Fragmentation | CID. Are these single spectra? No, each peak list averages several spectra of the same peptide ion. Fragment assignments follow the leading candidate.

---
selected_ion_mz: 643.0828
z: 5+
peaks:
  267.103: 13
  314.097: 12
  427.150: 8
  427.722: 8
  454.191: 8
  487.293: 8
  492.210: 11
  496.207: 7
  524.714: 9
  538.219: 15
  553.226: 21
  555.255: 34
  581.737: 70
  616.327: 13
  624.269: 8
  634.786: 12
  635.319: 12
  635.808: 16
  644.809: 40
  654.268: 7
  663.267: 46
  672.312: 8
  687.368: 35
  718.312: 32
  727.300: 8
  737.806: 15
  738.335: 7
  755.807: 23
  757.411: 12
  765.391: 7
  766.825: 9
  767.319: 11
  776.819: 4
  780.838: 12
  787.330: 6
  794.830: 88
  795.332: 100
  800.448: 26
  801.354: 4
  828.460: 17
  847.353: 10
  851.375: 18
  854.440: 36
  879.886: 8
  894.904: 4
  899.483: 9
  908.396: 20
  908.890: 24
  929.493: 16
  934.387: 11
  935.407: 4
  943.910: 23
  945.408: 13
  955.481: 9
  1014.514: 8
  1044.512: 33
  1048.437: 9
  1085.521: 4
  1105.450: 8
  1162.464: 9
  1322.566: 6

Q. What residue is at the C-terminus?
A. Arginine, symbol R.

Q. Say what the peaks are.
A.
b2 267.10
b12(3+) 454.19
b14(3+) 492.21
y9(2+) 496.21
y10(2+) 524.71
b5 538.22
y11(2+) 553.23
y5 555.26
y12(2+) 581.74
y13-H2O(2+) 654.27
y13(2+) 663.27
y6 718.31
y15(2+) 727.30
b14(2+) 737.81
y16(2+) 755.81
b16(2+) 794.83
b16(2+) isotope 795.33
y7 847.35
b17(2+) 851.38
b18(2+) 879.89
b19(2+) 908.40
b19(2+) isotope 908.89
y8 934.39
b20-NH3(2+) 935.41
b20(2+) 943.91
y10 1048.44
y11 1105.45
y12 1162.46

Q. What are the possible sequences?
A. HEVGDERPYYGGGGGGLGGAYGGGGSEYGHEGR (99%)

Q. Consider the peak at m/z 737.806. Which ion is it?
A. The signal at m/z 737.806 is annotated b14(2+): the first 14 residues (HEVGDERPYYGGGG), charge 2+.